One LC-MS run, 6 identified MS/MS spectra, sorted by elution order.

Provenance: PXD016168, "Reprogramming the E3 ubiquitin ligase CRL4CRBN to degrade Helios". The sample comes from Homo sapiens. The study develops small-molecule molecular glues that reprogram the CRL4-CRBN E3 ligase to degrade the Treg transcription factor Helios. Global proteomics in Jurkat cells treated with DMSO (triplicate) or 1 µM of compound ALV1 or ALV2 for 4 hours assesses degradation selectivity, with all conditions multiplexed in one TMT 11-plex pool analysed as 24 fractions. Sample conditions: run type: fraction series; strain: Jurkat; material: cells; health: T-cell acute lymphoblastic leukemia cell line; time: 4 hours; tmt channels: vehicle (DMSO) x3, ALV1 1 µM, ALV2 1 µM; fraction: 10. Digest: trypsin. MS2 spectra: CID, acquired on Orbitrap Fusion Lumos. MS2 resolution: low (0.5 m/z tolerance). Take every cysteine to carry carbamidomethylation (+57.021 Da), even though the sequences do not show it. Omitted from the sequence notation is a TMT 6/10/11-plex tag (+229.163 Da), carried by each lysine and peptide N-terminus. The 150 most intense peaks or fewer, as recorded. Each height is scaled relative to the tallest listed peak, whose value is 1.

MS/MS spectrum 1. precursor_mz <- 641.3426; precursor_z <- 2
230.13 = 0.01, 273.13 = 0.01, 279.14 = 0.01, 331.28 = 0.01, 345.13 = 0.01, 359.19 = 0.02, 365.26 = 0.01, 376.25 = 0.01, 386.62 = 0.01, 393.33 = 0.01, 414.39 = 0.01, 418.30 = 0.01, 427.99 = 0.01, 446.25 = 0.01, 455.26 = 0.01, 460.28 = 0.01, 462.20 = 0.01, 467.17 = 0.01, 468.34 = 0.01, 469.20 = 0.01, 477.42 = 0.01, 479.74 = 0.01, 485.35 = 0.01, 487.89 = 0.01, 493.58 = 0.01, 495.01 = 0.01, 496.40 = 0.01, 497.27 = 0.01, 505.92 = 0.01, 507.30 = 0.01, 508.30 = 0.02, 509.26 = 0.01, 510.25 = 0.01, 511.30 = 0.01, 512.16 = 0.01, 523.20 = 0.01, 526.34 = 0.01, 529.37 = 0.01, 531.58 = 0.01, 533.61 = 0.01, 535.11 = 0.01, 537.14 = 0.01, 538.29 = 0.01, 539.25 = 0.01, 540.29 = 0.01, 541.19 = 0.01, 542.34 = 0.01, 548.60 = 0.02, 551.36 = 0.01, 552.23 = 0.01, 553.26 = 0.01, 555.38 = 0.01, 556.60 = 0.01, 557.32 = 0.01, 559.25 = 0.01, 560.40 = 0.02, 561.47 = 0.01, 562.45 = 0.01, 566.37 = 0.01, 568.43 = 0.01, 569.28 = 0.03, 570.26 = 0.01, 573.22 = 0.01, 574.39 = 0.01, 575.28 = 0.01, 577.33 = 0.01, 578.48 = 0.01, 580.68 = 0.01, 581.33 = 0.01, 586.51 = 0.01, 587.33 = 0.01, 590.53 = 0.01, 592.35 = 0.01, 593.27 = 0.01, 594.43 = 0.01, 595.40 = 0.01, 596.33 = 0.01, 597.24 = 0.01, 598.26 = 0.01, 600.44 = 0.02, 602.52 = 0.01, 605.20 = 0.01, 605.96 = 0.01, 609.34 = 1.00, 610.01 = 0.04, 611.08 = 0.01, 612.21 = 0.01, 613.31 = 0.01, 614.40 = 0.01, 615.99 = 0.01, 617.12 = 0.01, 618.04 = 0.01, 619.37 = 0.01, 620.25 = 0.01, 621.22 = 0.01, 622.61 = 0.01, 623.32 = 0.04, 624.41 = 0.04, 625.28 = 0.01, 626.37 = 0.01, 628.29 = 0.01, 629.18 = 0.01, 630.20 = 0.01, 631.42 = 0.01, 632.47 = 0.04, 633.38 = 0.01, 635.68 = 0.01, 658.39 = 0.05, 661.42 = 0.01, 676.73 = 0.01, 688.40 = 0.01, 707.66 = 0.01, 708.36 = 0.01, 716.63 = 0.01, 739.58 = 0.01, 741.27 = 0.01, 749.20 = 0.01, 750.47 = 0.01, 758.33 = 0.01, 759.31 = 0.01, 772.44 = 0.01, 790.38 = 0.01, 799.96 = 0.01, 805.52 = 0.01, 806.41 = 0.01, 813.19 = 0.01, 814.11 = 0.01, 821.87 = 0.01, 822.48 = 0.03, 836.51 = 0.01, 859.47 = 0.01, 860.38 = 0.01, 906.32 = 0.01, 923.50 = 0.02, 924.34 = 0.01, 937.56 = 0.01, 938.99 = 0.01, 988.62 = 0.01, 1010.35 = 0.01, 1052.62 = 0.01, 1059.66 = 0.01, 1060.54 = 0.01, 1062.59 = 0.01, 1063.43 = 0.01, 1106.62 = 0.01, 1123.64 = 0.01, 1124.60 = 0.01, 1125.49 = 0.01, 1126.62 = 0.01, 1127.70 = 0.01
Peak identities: b(4) (658.39), y(3) (624.41), precursor-H2O++ (632.47), y(3) iso1 (625.28)
Putative peptide: ESPDM[Oxidation]TK
How sure: fairly high, 90%

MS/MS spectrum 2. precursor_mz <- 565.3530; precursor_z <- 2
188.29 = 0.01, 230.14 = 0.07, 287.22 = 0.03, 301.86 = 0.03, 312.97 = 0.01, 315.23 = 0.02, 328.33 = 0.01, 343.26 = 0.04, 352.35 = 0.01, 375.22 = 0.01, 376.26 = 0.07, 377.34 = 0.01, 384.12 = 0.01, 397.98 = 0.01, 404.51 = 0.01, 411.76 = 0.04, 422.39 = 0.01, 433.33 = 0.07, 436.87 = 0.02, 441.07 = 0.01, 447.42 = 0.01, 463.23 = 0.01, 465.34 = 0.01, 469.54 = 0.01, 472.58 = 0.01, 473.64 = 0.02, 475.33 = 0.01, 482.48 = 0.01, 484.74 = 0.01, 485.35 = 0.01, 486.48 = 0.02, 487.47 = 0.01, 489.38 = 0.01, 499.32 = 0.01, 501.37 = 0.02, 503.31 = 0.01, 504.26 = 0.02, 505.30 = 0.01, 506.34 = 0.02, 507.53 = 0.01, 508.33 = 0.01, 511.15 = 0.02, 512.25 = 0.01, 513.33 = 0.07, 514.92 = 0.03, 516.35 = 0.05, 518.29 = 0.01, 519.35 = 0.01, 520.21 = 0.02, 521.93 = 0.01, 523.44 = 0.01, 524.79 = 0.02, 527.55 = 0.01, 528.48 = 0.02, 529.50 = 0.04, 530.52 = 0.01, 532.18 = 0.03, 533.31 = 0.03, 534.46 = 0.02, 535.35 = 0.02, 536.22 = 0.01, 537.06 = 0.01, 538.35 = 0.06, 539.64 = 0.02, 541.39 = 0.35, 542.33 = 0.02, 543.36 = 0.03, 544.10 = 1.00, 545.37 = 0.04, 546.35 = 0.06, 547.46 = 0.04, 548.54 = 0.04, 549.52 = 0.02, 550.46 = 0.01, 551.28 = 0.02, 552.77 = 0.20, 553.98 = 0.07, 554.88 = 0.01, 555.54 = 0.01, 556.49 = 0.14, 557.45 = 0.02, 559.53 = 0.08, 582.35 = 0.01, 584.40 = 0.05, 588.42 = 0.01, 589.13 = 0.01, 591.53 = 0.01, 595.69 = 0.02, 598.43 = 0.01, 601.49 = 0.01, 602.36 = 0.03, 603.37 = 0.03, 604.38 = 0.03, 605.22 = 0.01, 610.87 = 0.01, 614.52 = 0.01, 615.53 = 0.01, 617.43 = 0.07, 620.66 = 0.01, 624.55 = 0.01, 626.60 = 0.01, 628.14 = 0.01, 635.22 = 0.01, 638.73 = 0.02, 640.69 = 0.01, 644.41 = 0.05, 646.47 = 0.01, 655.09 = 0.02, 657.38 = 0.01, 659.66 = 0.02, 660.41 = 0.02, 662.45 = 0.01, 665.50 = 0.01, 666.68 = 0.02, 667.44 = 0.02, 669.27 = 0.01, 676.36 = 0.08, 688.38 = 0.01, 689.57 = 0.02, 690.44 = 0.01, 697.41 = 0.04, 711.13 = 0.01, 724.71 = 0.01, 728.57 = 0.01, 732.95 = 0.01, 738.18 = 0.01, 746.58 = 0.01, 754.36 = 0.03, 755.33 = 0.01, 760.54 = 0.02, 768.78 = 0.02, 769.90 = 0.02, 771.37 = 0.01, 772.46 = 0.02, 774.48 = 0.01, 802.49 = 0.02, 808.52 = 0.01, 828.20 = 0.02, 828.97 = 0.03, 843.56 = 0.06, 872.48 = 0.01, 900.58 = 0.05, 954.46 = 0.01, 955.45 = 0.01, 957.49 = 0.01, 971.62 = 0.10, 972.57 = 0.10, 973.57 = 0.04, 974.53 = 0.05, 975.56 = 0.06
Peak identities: precursor-H2O++ (556.49), b(3) (513.33), y(2) (433.33), y(4) (617.43), y(1) (376.26), y(3) (546.35), y(6) (843.56), b(4) (584.40), b(5) (697.41), b(6) (754.36), b(1) (287.22), b(6) iso1 (755.33), y(1) iso1 (377.34)
Putative peptide: GPEALGK
How sure: fairly high, 90%

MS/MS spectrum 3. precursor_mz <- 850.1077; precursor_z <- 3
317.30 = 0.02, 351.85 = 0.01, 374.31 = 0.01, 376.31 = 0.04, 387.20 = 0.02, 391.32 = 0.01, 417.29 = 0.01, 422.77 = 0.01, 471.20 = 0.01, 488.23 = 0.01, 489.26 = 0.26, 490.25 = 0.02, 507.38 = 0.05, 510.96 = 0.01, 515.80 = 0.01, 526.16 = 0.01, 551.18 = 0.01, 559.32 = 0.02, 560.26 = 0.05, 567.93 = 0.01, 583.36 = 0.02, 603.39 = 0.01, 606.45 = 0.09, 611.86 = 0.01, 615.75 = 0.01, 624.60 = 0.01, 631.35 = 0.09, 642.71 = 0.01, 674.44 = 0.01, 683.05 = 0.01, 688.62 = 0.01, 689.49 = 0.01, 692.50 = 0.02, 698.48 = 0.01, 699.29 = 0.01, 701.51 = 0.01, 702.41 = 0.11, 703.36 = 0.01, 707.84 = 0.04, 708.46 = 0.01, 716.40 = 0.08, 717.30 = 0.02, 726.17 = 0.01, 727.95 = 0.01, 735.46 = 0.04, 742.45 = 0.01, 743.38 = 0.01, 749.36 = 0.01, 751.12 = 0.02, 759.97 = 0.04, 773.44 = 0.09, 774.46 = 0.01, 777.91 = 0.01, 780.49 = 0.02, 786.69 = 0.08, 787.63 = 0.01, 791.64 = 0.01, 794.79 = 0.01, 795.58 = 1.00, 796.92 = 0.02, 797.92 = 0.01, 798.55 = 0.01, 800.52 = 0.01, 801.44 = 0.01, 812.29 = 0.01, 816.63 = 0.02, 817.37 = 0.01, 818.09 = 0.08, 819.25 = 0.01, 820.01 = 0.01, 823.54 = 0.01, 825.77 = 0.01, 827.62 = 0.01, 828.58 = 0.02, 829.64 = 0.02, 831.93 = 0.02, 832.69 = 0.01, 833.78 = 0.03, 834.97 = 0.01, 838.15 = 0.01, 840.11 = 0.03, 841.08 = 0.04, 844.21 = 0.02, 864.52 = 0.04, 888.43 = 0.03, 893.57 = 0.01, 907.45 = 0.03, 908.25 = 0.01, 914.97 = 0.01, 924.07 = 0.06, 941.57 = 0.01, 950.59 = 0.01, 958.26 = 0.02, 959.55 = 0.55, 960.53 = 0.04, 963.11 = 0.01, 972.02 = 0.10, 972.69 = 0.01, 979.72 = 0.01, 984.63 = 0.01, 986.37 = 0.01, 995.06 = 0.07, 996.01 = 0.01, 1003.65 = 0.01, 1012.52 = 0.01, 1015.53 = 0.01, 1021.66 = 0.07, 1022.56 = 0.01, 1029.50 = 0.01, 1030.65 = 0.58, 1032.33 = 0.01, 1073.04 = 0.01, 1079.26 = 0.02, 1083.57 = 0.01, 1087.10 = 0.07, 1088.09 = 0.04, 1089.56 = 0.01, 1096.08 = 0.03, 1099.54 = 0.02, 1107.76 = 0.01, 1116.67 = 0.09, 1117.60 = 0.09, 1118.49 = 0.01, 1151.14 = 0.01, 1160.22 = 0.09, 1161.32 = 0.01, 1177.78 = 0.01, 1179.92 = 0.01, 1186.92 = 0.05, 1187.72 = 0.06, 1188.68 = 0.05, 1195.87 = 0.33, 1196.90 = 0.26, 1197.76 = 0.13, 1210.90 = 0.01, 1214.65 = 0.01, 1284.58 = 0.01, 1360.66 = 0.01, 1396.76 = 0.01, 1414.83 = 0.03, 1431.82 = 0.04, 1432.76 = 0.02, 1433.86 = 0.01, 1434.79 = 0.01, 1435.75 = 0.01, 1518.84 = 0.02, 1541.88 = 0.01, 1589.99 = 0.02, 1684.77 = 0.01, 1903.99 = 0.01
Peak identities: y(12)++ (795.58), y(18)++ or b(10) (1030.65), b(9) or y(16)++ (959.55), b(3) (489.26), b(6) (702.41), b(18)++ (972.02), b(7) (773.44), b(11) (1117.60), y(3) (606.45), y(20)++ or y(7)-H2O (1116.67), b(5) (631.35), y(12)-H2O++ (786.69), y(10)++ (716.40), b(20)++ (1087.10), y(17)++ (995.06), y(15)++ (924.07), y(2) (507.38), b(4) (560.26), y(10) (1431.82), y(4) (735.46), y(1) (376.31), y(11)++ (759.97), y(5) (864.52), y(14)++ (888.43), b(17)++ (907.45), y(10) iso1 (1432.76), b(11)-H2O (1099.54), y(11)-H2O++ (751.12), b(3) iso1 (490.25), b(6) iso1 (703.36), b(11) iso1 (1118.49), b(7) iso1 (774.46)
Putative peptide: SGDAAAAADASPSLNREEVMK
How sure: high, 99%

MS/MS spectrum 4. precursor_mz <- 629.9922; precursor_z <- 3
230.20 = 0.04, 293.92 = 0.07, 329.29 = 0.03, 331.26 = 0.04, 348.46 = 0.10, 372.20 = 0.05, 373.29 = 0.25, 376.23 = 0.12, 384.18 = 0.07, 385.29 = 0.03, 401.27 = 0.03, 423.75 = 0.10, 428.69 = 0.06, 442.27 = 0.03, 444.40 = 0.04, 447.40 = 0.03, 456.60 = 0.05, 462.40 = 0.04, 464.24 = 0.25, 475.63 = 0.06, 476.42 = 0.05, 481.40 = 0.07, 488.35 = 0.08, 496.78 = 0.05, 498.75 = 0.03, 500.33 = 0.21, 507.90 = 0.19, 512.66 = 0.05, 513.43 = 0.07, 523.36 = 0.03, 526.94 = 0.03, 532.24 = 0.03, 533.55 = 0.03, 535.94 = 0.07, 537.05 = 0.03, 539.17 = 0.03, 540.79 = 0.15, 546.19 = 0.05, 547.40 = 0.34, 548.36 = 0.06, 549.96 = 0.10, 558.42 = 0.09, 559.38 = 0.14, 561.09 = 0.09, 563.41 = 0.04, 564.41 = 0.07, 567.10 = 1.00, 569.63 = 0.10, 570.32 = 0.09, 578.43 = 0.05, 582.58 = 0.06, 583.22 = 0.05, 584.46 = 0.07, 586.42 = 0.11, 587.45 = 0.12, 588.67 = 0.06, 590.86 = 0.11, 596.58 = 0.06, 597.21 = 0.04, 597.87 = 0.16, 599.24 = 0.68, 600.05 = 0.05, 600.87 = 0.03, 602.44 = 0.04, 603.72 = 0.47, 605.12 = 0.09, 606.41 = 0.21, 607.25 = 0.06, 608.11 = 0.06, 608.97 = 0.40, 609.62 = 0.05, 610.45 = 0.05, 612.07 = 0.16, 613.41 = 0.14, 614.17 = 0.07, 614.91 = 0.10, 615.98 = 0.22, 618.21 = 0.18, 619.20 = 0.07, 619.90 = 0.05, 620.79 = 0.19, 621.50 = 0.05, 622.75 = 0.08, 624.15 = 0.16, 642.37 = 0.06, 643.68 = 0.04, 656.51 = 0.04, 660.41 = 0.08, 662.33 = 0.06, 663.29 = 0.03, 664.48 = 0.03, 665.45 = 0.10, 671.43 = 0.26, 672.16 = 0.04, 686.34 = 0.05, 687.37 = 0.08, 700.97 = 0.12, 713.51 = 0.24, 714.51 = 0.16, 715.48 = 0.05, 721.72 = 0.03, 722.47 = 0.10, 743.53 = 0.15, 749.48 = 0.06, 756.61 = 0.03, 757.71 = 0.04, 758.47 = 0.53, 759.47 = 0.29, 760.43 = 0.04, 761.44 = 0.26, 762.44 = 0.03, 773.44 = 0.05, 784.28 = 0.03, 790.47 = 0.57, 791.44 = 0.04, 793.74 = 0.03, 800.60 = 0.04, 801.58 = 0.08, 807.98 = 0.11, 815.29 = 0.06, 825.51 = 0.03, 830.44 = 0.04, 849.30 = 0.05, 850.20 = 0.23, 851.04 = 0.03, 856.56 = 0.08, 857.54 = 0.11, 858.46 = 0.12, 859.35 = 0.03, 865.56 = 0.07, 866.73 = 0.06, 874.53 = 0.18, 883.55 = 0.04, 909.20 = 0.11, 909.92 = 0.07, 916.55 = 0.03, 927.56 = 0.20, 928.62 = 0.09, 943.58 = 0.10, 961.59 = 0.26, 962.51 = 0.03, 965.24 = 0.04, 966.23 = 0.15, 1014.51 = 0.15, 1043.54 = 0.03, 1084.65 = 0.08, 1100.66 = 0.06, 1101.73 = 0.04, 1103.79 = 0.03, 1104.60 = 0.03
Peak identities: y(7) (790.47), b(12)++ (758.47), b(3) (547.40), b(7) (961.59), y(12)++ (671.43), b(5) (761.44), y(3) (373.29), y(8)++ (464.24), y(8) (927.56), y(9)++ (507.90), b(6) (874.53), precursor-H2O+++ (624.15), y(9) (1014.51), y(6)-NH3 (613.41), y(5) (559.38), b(11)++ (700.97), b(13)++ (807.98), b(14)++ (857.54), y(11)++ (614.91), b(10)++ (665.45), b(7)-H2O (943.58), b(8)++ (549.96), y(8) iso1 (928.62), b(4) (660.41), b(6)-H2O (856.56), y(4) (488.35), b(3) iso1 (548.36), y(7) iso1 (791.44), b(7) iso1 (962.51), b(5) iso1 (762.44)
Putative peptide: MADLTISHCAADVVR
How sure: high, 99%

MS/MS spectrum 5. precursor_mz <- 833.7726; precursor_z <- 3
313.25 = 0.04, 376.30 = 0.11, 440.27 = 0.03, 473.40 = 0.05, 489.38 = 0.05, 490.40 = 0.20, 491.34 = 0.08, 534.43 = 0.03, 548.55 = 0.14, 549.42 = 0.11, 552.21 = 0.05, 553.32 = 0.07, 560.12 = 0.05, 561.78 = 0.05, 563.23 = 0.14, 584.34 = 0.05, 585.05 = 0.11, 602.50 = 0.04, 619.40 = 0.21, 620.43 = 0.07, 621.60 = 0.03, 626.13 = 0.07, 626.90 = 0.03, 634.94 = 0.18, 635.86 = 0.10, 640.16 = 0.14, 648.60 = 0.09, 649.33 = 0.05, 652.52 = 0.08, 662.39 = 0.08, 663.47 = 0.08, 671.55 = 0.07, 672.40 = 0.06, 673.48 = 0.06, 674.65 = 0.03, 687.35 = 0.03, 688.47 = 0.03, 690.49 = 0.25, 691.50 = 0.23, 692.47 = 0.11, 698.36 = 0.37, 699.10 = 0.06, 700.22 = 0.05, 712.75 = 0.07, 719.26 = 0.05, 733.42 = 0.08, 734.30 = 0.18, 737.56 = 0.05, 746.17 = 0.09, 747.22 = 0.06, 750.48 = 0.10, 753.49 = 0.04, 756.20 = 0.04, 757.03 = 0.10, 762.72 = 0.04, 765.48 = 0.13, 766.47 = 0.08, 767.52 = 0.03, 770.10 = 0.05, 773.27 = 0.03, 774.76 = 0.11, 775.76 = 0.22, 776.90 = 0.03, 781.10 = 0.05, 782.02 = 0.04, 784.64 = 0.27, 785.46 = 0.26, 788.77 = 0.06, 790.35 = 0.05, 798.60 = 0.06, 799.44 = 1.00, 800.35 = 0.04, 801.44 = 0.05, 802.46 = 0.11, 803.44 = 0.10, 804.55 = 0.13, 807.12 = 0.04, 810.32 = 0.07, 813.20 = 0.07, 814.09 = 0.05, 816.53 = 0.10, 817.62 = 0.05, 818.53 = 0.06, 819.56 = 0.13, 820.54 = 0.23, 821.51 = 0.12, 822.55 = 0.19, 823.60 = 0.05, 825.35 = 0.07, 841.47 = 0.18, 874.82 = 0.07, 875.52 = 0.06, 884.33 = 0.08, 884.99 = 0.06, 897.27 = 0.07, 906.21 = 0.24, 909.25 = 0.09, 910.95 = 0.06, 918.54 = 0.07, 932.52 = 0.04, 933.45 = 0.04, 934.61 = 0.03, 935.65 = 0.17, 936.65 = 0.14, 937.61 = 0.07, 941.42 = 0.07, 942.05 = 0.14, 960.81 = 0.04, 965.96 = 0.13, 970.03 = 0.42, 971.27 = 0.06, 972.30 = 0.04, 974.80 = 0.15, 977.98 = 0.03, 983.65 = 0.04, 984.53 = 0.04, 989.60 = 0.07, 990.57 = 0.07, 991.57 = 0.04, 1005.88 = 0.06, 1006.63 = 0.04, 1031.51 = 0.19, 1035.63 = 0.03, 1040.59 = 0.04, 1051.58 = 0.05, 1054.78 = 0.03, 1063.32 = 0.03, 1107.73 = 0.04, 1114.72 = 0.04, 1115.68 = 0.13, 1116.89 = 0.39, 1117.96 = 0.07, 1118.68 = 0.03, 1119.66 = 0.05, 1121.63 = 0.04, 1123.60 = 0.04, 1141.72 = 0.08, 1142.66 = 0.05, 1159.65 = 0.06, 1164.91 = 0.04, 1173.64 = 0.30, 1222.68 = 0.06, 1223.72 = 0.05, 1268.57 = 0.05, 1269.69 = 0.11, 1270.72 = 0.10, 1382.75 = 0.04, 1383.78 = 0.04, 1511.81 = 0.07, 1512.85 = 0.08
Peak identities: b(13)++ (784.64), y(4) (690.49), y(3) (619.40), y(2) (490.40), b(6) (822.55), b(10)++ (634.94), b(7) (935.65), b(6)-H2O (804.55), b(5) (765.48), y(5) (819.56), y(1) (376.30), y(5)-NH3 (802.46), b(5) iso1 (766.47), b(4) (652.52), y(2) iso1 (491.34), y(7) (989.60), y(3) iso1 (620.43), y(4)-NH3 (673.48), b(3) (489.38), y(2)-NH3 (473.40), b(6) iso1 (823.60), b(9) (1121.63), y(8) (1118.68), y(4)-NH3 iso1 (674.65)
Putative peptide: TGTYIGIDAM[Oxidation]LEGLEAENK
How sure: fairly high, 90%

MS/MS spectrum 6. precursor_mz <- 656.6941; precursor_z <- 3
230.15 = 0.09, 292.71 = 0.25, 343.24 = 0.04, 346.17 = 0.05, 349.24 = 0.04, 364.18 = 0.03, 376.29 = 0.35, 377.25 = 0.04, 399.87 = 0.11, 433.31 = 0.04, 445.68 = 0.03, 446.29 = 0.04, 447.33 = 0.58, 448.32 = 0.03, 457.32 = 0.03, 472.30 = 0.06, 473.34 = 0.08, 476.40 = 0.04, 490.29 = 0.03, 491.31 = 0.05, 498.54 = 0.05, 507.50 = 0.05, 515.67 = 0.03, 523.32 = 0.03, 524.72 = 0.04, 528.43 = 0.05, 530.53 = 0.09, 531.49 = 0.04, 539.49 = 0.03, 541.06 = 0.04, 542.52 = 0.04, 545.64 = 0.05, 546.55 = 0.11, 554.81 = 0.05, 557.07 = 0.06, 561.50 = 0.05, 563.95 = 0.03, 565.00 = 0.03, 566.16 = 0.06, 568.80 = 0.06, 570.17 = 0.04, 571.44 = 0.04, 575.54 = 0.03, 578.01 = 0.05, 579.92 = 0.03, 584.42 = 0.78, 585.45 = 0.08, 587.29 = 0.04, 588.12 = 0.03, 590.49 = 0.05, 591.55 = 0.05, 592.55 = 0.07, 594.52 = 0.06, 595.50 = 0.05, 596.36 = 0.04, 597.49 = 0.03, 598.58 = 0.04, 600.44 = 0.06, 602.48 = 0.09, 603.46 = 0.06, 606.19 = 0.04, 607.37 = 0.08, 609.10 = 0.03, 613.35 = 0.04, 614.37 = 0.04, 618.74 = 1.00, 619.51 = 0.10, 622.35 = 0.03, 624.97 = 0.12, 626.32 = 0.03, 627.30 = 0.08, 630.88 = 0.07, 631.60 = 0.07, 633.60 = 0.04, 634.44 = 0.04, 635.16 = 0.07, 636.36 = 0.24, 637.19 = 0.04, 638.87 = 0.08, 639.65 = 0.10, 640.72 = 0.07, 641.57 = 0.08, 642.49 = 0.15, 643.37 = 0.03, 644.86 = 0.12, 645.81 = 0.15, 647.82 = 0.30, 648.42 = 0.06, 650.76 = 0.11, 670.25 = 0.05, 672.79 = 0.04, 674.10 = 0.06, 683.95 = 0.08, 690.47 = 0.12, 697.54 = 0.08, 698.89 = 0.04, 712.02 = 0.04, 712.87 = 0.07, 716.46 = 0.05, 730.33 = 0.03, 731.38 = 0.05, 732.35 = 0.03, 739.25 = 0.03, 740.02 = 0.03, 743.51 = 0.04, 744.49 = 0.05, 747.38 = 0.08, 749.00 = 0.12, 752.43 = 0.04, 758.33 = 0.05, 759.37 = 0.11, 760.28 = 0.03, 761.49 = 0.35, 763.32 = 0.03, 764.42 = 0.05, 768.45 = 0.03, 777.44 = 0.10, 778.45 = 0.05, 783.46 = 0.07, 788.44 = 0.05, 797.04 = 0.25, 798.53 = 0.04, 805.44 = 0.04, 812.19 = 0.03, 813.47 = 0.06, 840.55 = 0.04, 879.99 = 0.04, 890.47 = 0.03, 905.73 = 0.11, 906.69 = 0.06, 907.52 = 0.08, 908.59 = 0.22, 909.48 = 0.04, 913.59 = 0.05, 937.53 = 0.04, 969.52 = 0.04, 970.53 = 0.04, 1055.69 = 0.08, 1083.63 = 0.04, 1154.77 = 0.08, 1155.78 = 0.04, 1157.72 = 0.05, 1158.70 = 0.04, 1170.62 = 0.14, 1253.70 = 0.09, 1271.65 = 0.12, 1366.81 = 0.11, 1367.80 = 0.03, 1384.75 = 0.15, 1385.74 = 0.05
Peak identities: y(3) (584.42), y(2) (447.33), b(11)++ (761.49), y(1) (376.29), y(3)++ (292.71), b(12)++ (797.04), b(9)++ (636.36), b(6) (908.59), b(10) (1384.75), b(8) (1170.62), b(4) (690.47), b(9) (1271.65), y(11)++ (749.00), y(5)++ (399.87), precursor-H2O+++ (650.76), b(10)-H2O (1366.81), b(5) (777.44), b(9)-H2O (1253.70), y(4) (697.54), y(3) iso1 (585.45), b(2) (472.30), b(5) iso1 (778.45), b(10) iso1 (1385.74), y(6) (913.59), b(6) iso1 (909.48), y(1) iso1 (377.25), y(5) (798.53), b(1) (343.24), b(10)-H2O iso1 (1367.80)
Putative peptide: LEFASMFDTIHAK
How sure: high, 99%